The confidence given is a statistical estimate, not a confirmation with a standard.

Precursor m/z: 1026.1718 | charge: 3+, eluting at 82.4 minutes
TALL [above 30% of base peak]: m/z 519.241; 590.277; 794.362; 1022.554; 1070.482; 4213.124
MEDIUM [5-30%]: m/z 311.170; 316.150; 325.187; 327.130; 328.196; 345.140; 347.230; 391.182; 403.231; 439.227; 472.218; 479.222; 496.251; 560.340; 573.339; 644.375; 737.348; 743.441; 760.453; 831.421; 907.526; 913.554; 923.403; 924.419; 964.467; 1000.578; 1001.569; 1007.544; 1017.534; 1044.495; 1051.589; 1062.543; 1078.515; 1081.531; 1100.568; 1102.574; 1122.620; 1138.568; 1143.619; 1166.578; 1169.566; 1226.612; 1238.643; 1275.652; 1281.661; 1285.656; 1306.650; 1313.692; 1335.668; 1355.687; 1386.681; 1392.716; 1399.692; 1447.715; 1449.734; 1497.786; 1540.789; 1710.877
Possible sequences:
1) SDLFFAGQM[+15.9949]TGVEGYVESAASGLVAGINAAK | 0.60
Peak annotations: 403.231 y4, 573.339 y6, 644.375 y7, 743.441 y8, 913.554 y10, 1000.578 y11, 316.150 b3

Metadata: Sample details: organism: Bacillus sp. Enzymatic digestion was performed using trypsin.